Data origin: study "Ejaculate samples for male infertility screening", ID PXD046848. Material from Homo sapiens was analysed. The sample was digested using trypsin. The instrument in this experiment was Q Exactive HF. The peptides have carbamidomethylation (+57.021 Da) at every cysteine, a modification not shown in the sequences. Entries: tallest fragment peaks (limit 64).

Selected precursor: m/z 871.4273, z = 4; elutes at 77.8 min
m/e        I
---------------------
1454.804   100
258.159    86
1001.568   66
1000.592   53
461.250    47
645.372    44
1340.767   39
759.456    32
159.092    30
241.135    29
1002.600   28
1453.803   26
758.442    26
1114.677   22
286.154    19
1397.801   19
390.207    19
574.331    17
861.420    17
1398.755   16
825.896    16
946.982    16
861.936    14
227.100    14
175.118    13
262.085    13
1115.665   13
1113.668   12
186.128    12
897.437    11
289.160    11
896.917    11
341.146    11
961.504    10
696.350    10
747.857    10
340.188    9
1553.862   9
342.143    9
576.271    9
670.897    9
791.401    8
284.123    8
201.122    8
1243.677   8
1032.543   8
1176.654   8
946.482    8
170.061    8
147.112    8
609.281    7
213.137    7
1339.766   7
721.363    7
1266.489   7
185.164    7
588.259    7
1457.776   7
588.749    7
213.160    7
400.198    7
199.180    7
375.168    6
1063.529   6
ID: NM(ox)ITGTSQADCAVLIVAAGVGEFEAGISKN(deam)GQTR [good, 90%]
Modifications: oxidation on M2 and deamidation on N30; Calculated mass: 3481.6817 Da; Precursor error: -0.5 ppm; Explained intensity: 24%; Cleavages seen: 13 of 33; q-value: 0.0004
Assigned peaks: 175.12 = y1+ +R, 461.25 = y4+ +GQT, 576.27 = y5+ +N(deam), 791.40 = y7+ +SK, 961.50 = y9+ +GI, 1032.54 = y10+ +A, 747.86 = y14++, 825.90 = y16++ +GV, 861.42 = y17++ +A, 946.48 = y19++ +VA, 262.09 = b2+ +NM(ox), 375.17 = b3+ +I, 1266.49 = b12+, 258.16 = y2-H2O+, 946.98 = y19++ 13C